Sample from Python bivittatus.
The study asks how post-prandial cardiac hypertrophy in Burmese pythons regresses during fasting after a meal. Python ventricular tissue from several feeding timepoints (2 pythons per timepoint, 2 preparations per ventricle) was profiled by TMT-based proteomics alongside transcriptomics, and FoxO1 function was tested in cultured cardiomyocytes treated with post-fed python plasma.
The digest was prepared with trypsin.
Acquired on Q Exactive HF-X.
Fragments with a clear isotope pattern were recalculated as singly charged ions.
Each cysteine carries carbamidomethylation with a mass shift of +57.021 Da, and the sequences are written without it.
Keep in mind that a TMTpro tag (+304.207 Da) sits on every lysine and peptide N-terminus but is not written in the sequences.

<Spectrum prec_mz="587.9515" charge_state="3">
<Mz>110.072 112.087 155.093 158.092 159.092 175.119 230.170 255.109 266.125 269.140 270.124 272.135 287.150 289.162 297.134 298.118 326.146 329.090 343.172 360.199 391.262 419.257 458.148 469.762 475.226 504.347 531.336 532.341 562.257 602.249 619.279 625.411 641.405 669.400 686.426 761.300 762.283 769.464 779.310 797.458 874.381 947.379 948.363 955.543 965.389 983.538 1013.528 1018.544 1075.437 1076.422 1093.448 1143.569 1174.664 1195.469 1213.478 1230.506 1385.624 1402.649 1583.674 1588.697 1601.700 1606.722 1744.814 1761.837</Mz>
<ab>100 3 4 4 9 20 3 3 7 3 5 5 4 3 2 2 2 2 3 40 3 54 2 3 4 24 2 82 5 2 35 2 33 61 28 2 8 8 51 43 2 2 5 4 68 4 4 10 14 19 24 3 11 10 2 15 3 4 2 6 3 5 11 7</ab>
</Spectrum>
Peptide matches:
* NIHQWCGSDANR (99%)
Mods: only the fixed ones | Molecular formula: C67[13C]7H113N23[15N]2O23S | Monoisotopic mass: 1760.8337 Da | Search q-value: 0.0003 | Protein: Gelsolin (GSN, A0A9F2QAA5) | Residues: 203-214 | Neutral mass: 1760.833 Da | Residues whose order the peaks leave open: none
Ions assigned:
  175.119 y1
  289.162 y2
  360.199 y3
  475.226 y4
  562.257 y5
  619.279 y6
  779.310 y7
  965.389 y8
  1093.448 y9
  1230.506 y10
  419.257 b1
  532.341 b2
  669.400 b3
  797.458 b4
  983.538 b5
  1143.569 b6
  1402.649 b9
  158.092 y1-17
  272.135 y2-17
  343.172 y3-17
  602.249 y6-17
  761.300 y7-18
  762.283 y7-17
  947.379 y8-18
  948.363 y8-17
  1075.437 y9-18
  1076.422 y9-17
  1213.478 y10-17
  1385.624 b9-17
  391.262 a1
  504.347 a2
  641.405 a3
  769.464 a4
  955.543 a5
  1761.837 precursor
  266.125 internal HQ
  110.072 imm. H
  112.087 imm. R-17
  159.092 imm. W